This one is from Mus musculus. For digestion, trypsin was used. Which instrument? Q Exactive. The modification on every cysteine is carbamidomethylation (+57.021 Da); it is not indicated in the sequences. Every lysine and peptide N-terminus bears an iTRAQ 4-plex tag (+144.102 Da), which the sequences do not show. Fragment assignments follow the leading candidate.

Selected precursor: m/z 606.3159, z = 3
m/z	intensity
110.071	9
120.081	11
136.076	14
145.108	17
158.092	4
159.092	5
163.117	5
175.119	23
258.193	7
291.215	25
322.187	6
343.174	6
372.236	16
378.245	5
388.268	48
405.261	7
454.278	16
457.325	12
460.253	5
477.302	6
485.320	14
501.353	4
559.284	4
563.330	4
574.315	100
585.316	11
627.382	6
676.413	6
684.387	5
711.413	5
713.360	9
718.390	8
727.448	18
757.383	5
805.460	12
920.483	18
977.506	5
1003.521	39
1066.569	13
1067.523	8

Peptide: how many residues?
13 residues long.

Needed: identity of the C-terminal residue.
K (lysine).

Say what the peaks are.
291.215: y1 +K
454.278: y2 +Y
585.316: y3 +M
684.387: y4 +V
258.193: b1 +L
405.261: b2 +F
718.390: b5 +PTD
120.081: immonium F
136.076: immonium Y
145.108: cleaved tag

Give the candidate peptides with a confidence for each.
LFPTDSQEAVMYK
Reliability: 99%

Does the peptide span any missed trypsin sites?
Count: 0.